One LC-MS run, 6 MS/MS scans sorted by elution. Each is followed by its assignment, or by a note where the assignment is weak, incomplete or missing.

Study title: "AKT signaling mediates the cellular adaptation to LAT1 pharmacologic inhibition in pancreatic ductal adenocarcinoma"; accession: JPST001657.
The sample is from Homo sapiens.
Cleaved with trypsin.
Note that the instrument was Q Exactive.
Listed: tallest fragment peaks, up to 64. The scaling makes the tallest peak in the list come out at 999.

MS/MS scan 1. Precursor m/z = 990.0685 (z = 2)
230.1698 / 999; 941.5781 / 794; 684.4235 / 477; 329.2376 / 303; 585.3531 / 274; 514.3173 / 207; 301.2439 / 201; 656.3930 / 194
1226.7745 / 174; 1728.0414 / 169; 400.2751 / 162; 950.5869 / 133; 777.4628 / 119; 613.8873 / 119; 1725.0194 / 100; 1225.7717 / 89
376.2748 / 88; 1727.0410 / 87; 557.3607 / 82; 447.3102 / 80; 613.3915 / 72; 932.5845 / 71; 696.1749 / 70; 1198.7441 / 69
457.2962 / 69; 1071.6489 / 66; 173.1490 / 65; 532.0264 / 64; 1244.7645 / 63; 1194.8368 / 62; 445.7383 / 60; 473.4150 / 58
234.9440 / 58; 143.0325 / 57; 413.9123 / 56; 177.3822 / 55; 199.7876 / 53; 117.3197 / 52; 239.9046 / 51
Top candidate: [TMT6plex]-VAGGAAPSK[TMT6plex]PAS[Phospho]AK[TMT6plex]
Estimated probability: 0.90
Other contenders: [TMT6plex]-VAGGAAPS[Phospho]K[TMT6plex]PASAK[TMT6plex], probability 0.10
Monoisotopic mass: 1978.1221 Da
Protein match: Nucleolar and coiled-body phosphoprotein 1 (NOLC1, Q14978)
Labelled peaks (top candidate):
mz,ion
230.1698,cleaved tag
684.4235,y(5)-H3PO4
329.2376,b(1)
585.3531,b(5)
514.3173,b(4)
301.2439,a(1)
656.3930,b(6)
400.2751,b(2)
1225.7717,y(8)-H3PO4
376.2748,y(1)
557.3607,a(5)
447.3102,y(2)
613.3915,y(8)-H3PO4^2+
457.2962,b(3)

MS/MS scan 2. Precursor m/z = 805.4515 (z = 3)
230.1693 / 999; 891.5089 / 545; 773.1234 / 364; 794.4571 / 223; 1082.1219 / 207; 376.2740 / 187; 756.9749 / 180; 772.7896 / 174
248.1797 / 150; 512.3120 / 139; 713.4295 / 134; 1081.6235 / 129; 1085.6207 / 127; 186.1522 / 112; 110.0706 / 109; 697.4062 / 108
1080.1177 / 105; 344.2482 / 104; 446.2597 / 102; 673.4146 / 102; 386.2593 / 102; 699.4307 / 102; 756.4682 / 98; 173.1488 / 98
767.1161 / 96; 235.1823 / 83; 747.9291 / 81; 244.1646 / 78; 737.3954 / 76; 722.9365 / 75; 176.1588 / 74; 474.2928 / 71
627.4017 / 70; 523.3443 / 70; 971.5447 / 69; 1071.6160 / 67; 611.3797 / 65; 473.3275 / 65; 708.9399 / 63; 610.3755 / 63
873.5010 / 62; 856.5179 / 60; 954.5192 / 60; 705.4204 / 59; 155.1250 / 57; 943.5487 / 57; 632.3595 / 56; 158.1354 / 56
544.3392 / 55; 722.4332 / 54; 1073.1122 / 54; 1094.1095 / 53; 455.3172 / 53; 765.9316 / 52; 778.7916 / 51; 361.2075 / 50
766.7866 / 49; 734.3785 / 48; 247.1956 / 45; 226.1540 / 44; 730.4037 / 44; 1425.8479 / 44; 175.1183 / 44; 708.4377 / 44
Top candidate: [TMT6plex]-RGS[Phospho]VSSVSPK[TMT6plex]PPSSFK[TMT6plex]
Estimated probability: 0.35
Other contenders: [TMT6plex]-RGSVSSVS[Phospho]PK[TMT6plex]PPSSFK[TMT6plex], probability 0.35; [TMT6plex]-RGSVS[Phospho]SVSPK[TMT6plex]PPSSFK[TMT6plex], probability 0.15; [TMT6plex]-RGSVSS[Phospho]VSPK[TMT6plex]PPSSFK[TMT6plex], probability 0.15
Protein match: Denticleless protein homolog (DTL, Q9NZJ0)
Labelled peaks (top candidate):
mz,ion
230.1693,cleaved tag
891.5089,y(6)
773.1234,parent-H3PO4^3+ iso1
794.4571,y(5)
376.2740,y(1)
772.7896,parent-H3PO4^3+
512.3120,b(3)-H3PO4
713.4295,b(10)-H3PO4^2+
697.4062,y(4)
446.2597,y(6)^2+
673.4146,y(8)^2+
523.3443,y(2)
971.5447,b(8)-H3PO4
611.3797,b(4)-H3PO4
610.3755,y(3)
873.5010,y(6)-H2O
1425.8479,b(10)-H3PO4

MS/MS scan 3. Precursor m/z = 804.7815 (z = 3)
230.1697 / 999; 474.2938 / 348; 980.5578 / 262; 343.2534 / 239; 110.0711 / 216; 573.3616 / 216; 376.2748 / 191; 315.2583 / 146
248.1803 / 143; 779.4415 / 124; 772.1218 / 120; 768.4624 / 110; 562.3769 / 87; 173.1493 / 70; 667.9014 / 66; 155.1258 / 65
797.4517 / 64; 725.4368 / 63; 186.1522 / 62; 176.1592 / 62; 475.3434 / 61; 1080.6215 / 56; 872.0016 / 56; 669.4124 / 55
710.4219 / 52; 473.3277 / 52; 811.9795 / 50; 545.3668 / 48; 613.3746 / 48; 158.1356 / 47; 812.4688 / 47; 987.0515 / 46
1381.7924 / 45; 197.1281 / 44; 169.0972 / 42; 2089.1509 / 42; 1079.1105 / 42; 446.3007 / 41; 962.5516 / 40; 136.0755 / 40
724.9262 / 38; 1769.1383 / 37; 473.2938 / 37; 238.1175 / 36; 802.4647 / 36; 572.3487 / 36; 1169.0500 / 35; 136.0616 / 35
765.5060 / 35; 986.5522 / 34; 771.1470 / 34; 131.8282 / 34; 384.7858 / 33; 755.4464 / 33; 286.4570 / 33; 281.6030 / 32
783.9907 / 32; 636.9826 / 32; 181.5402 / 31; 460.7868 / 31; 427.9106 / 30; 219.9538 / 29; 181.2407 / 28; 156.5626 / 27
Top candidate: [TMT6plex]-IMVHS[Phospho]PTK[TMT6plex]PASYSVK[TMT6plex]
Estimated probability: 0.90
Other contenders: [TMT6plex]-IMVHSPT[Phospho]K[TMT6plex]PASYSVK[TMT6plex], probability 0.05
Monoisotopic mass: 2411.3256 Da
Protein match: Deubiquitinase MYSM1 (MYSM1, Q5VVJ2)
Labelled peaks (top candidate):
mz,ion
230.1697,cleaved tag
474.2938,b(2)
980.5578,y(7)
343.2534,b(1)
110.0711,Imm-H
573.3616,b(3)
376.2748,y(1)
315.2583,a(1)
779.4415,b(5)-H3PO4
772.1218,parent-H3PO4^3+
768.4624,y(10)^2+
562.3769,y(3)
667.9014,b(8)-H3PO4^2+
725.4368,y(4)
475.3434,y(2)
669.4124,y(8)^2+
710.4219,b(4)
545.3668,a(3)
812.4688,y(5)
987.0515,y(14)-H3PO4^2+ iso1
169.0972,PA internal
446.3007,a(2)
962.5516,y(7)-H2O
136.0755,Imm-Y
986.5522,y(14)-H3PO4^2+

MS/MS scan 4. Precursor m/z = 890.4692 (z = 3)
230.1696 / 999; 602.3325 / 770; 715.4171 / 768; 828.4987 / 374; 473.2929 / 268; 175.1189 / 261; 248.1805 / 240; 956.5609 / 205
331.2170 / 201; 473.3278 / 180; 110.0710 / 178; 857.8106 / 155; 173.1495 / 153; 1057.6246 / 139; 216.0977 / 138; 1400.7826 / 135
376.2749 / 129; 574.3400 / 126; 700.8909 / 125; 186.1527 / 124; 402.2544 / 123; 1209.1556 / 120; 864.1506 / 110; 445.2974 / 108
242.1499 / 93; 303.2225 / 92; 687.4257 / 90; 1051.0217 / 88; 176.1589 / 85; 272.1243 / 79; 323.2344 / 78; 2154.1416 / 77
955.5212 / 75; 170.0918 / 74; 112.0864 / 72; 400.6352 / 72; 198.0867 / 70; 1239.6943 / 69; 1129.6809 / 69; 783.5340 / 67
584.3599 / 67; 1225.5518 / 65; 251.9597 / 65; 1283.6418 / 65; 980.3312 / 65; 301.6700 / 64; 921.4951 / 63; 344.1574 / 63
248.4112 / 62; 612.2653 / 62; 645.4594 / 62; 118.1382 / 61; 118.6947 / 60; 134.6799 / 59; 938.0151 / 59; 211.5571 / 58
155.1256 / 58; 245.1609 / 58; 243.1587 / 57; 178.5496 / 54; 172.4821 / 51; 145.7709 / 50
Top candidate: [TMT6plex]-TAAELLQSQGSQAGGSQT[Phospho]LK[TMT6plex]R
Estimated probability: 0.55
Other contenders: [TMT6plex]-TAAELLQSQGSQAGGS[Phospho]QTLK[TMT6plex]R, probability 0.45
Protein match: Septin-6 (SEPTIN6, Q14141)
Labelled peaks (top candidate):
mz,ion
230.1696,cleaved tag
602.3325,b(4)
715.4171,b(5)
828.4987,b(6)
473.2929,b(3)
175.1189,y(1)
956.5609,b(7)
331.2170,b(1)
857.8106,parent-H3PO4^3+
1057.6246,y(8)-H3PO4
216.0977,QS internal
1400.7826,y(12)-H3PO4
574.3400,a(4)
700.8909,y(12)-H3PO4^2+
402.2544,b(2)
445.2974,a(3)
242.1499,LQ internal
303.2225,a(1)
687.4257,a(5)
272.1243,AAE internal
323.2344,y(3)^2+
112.0864,Imm-R-NH3
198.0867,QS-H2O internal
344.1574,QSQ internal
645.4594,y(3)

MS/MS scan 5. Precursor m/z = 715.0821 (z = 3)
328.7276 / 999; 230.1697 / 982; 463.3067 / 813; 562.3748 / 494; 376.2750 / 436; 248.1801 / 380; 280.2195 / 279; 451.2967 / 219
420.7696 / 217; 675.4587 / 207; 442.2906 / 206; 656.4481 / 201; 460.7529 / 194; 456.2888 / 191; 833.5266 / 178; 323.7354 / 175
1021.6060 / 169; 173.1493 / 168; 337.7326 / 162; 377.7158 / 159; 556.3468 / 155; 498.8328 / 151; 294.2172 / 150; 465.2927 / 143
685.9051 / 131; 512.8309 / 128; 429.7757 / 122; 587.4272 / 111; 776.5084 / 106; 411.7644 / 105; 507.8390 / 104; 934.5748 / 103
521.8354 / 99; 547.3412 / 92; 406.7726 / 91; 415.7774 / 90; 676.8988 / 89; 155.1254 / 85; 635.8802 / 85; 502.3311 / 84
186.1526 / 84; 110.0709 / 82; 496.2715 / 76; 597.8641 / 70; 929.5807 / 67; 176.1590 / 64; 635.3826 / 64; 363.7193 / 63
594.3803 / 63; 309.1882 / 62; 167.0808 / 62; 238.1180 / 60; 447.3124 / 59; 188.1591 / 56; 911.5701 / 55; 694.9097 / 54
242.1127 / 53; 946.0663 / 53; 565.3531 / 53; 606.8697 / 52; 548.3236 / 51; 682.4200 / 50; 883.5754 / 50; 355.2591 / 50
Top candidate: [TMT6plex]-K[TMT6plex]S[Phospho]PSAISTGTLVSK[TMT6plex]
Estimated probability: 0.98
Monoisotopic mass: 2142.2270 Da
Protein match: Histone-lysine N-methyltransferase ASH1L (ASH1L, Q9NR48)
Labelled peaks:
mz,ion
328.7276,b(2)-H3PO4^2+
230.1697,cleaved tag
463.3067,y(2)
562.3748,y(3)
376.2750,y(1)
420.7696,b(4)-H3PO4^2+
675.4587,y(4)
656.4481,b(2)-H3PO4
460.7529,b(4)-H2O^2+
456.2888,b(5)-H3PO4^2+
833.5266,y(6)
1021.6060,y(8)
377.7158,b(2)^2+
556.3468,b(7)-H3PO4^2+
294.2172,b(1)^2+
685.9051,b(10)-H3PO4^2+
512.8309,b(6)-H3PO4^2+
587.4272,b(1)
776.5084,y(5)
934.5748,y(7)
635.8802,b(9)-H3PO4^2+ iso1
496.2715,b(5)-H2O^2+
635.3826,b(9)-H3PO4^2+
911.5701,b(5)-H3PO4
606.8697,b(8)-H3PO4^2+
682.4200,parent-H3PO4^3+

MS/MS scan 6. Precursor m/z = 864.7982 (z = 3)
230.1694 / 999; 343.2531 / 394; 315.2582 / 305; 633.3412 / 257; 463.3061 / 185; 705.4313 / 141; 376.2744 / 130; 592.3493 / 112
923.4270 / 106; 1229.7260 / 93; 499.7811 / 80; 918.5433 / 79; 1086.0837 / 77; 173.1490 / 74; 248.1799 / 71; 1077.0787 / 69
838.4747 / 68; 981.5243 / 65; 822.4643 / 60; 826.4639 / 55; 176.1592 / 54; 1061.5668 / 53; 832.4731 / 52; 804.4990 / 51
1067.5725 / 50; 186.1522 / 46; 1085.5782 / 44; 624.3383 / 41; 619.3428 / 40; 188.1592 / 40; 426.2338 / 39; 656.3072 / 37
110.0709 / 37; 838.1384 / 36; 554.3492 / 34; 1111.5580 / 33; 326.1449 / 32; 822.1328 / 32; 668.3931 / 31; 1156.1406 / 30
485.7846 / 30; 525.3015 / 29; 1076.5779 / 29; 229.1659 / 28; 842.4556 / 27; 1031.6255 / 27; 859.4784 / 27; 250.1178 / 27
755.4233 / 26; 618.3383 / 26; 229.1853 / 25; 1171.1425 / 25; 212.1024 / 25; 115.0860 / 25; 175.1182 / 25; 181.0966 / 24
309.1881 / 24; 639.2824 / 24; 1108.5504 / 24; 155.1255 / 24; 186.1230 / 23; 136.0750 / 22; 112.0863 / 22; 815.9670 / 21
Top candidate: [TMT6plex]-LPNNSSRPST[Phospho]PTINVLESK[TMT6plex]
Estimated probability: 0.80
Other contenders: [TMT6plex]-LPNNSSRPS[Phospho]TPTINVLESK[TMT6plex], probability 0.15
Protein match: Histone-lysine N-methyltransferase EZH2 (EZH2, Q15910)
Labelled peaks (top candidate):
mz,ion
230.1694,cleaved tag
343.2531,b(1)
315.2582,a(1)
633.3412,b(10)-H3PO4^2+
463.3061,y(2)
705.4313,y(4)
376.2744,y(1)
592.3493,y(3)
1229.7260,y(9)
499.7811,b(7)^2+
918.5433,y(6)
1077.0787,y(18)-H3PO4^2+ iso1
981.5243,b(7)-NH3
804.4990,y(5)
426.2338,PTIN internal
656.3072,PNNSSR internal
554.3492,b(3)
326.1449,PNN internal
668.3931,b(4)
525.3015,PTINV internal
1076.5779,y(18)-H3PO4^2+
842.4556,b(6)
1031.6255,y(7)
755.4233,b(5)
212.1024,PN internal
112.0863,Imm-R-NH3